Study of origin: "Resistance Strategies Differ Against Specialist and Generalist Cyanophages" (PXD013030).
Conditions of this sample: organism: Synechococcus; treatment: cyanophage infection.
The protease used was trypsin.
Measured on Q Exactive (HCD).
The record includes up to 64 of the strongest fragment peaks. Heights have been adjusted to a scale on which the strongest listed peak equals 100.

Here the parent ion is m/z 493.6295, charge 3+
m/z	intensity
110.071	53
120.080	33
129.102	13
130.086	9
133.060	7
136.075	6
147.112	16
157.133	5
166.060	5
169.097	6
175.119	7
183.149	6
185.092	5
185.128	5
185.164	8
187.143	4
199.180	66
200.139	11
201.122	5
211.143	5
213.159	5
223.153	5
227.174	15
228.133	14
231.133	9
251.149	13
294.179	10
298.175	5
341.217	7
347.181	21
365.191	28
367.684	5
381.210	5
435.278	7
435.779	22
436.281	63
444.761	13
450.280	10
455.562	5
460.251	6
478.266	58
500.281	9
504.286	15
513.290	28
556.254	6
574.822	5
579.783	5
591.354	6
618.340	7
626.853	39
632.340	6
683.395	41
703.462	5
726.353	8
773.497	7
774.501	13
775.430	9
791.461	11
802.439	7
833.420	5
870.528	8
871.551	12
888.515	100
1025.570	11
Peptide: IINIHPSLLPSFK - 99%
Chemical formula: C71H115N17O17; Precursor error: +0.7 ppm; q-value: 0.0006; Precursor neutral mass: 1477.867 Da; Residues the ladder does not order: S7-L8
Peaks accounted for: 110.071 -> H immonium, 120.080 -> F immonium, 129.102 -> y1-H2O, 130.086 -> y1-NH3, 147.112 -> y1, 183.149 -> LP-CO internal, 185.092 -> PS internal, 199.180 -> a2, 200.139 -> IN-CO internal, 201.122 -> SL internal, 211.143 -> LP internal, 223.153 -> IH-CO internal, 227.174 -> b2, 228.133 -> IN internal, 251.149 -> IH internal, 294.179 -> y2, 298.175 -> PSL internal, 341.217 -> b3, 365.191 -> NIH internal, 381.210 -> y3, 444.761 -> b8++, 460.251 -> y4-H2O, 478.266 -> y4, 504.286 -> y9-H2O++, 513.290 -> y9++, 591.354 -> b5, 618.340 -> y11-NH3++, 626.853 -> y11++, 683.395 -> y12++, 791.461 -> y7, 888.515 -> b8, 1025.570 -> y9